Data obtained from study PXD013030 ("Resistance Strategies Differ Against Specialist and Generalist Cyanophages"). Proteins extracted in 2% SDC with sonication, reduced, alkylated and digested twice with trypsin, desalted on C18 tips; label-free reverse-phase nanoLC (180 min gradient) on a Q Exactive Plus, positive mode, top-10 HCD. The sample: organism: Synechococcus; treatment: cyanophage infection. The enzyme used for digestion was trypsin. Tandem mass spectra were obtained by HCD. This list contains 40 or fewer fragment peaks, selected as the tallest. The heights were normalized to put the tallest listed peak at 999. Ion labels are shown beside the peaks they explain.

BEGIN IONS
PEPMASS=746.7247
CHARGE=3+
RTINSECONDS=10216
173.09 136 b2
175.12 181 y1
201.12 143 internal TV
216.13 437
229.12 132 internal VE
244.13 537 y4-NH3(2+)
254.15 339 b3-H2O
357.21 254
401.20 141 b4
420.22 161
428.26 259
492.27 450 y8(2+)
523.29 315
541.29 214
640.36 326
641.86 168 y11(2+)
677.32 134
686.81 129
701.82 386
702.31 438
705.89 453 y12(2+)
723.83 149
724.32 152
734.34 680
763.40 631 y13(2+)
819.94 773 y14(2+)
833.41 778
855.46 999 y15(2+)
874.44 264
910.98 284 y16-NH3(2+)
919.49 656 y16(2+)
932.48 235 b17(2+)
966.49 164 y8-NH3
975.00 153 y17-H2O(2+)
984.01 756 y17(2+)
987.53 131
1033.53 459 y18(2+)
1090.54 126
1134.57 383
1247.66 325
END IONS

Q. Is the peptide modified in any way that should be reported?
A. Modifications to report: none.

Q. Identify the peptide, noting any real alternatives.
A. ATVEQALDQSLVPERPESLR (0.99)

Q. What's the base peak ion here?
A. Peak at m/z 855.46, assigned y15(2+): the last 15 residues (ALDQSLVPERPESLR), charge 2+.

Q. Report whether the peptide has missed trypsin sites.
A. None were missed.

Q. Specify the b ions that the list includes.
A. b2, b4 and b17.

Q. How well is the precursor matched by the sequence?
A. The m/z calculates to 746.7290, so the error is -5.8 ppm.